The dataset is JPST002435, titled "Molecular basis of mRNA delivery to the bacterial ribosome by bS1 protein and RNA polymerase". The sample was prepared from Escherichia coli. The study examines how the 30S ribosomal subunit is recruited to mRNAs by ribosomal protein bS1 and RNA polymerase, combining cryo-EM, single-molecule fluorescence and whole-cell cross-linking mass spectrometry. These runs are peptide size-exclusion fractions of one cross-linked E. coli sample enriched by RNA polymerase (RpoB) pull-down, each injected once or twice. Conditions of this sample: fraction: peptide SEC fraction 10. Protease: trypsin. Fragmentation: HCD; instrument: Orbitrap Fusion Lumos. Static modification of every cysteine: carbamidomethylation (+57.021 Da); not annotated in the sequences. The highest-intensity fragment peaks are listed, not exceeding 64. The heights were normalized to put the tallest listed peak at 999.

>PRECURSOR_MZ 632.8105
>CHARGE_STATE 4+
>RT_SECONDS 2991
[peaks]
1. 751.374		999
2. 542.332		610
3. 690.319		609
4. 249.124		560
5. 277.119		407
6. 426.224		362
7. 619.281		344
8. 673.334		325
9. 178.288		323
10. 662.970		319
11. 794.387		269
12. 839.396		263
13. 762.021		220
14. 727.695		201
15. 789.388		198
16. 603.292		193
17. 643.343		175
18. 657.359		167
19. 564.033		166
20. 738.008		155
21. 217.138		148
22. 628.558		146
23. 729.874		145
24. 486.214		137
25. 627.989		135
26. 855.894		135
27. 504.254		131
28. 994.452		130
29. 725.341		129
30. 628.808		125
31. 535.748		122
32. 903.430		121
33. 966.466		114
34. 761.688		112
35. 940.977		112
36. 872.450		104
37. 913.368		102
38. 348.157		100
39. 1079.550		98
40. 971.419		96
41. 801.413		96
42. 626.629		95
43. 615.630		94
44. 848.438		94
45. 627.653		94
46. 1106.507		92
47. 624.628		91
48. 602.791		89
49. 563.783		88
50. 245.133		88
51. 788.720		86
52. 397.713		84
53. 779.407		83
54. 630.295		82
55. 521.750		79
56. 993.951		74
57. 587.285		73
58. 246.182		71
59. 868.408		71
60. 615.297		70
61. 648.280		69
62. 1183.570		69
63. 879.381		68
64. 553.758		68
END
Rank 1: FEAYHWHVIHEIDGHDPQAVK, very high, 99%
Precursor error: +3.8 ppm
Intensity explained: 67%
Backbone bonds with an ion: 15 of 20
Order not fixed by the main ion series: Y4-H5, W6-H7, H10-E11, P17-Q18, V20-K21
Marked peaks:
mz,ion
246.182,y2
249.124,a2
277.119,b2
348.157,b3
397.713,y7^2+
426.224,y8^2+
486.214,b7^2+
535.748,b8^2+
542.332,y5
563.783,y19^4+
564.033,y19^4+ isotope
624.628,b15^3+
627.653,y16^3+
627.989,y16^3+ isotope
628.558,precursor-NH3^4+
628.808,precursor-NH3^4+ isotope
648.280,b5
657.359,y6
662.970,b16^3+
673.334,y12^2+
725.341,b11^2+
727.695,y18^3+
729.874,y13^2+
738.008,b18^3+
751.374,y19^3+
761.688,b19^3+
762.021,b19^3+ isotope
779.407,y14^2+
794.387,y20^3+
839.396,b13^2+
940.977,y16^2+
966.466,y9
971.419,b7
993.951,b16^2+
994.452,b16^2+ isotope
1079.550,y10
1106.507,b18^2+
1183.570,b9
Probable co-eluting peptide: MIQEQTM[Oxidation]LNVADNSGAR (3+), giving b2 245.133, y5 504.254, y6 619.281, b5 630.295, y7 690.319, y8 789.388, y9 903.430